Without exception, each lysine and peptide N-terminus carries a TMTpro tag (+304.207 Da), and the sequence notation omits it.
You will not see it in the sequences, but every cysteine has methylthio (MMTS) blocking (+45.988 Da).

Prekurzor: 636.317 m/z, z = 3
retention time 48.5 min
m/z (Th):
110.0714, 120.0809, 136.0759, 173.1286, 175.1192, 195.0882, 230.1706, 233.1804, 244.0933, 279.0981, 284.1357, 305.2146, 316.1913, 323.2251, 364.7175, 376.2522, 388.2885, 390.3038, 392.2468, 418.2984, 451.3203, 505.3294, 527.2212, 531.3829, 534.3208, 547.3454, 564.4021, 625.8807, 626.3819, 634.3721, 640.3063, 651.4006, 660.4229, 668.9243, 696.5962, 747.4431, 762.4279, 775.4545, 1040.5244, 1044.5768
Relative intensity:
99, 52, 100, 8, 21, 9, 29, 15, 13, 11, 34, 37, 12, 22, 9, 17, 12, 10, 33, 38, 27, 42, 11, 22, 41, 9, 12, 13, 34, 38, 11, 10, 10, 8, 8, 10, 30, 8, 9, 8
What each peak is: 284.1357: y3, 527.2212: y6, 640.3063: y7, 392.2468: b1, 505.3294: b2, 634.3721: b3, 762.4279: b4, 1040.5244: b6, 195.0882: internal HG, 244.0933: internal DQ, 279.0981: internal YD, 110.0714: imm H, 136.0759: imm Y, 305.2146: intact tag
Likeliest peptide: SLEQYDQVLDGAHGA
Assignment confidence: very strong, 99%
Modified residues: only the fixed ones
Calculated mass: 1905.9393 Da
Intensity explained: 51%
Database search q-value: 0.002
Protein: Epidermal growth factor receptor substrate 15-like 1 (EPS15L1, Q9UBC2)
Location: 560-574
Organism: Homo sapiens
Measured neutral mass: 1905.929 Da
Specificity: one end was not made by the enzyme

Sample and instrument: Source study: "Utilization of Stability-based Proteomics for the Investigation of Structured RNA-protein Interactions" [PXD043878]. Sample from Homo sapiens. The sample: strain: LNCaP; material: nuclear lysate. Digestion enzyme: trypsin. MS instrument: Orbitrap Exploris 480 | fragmentation: HCD.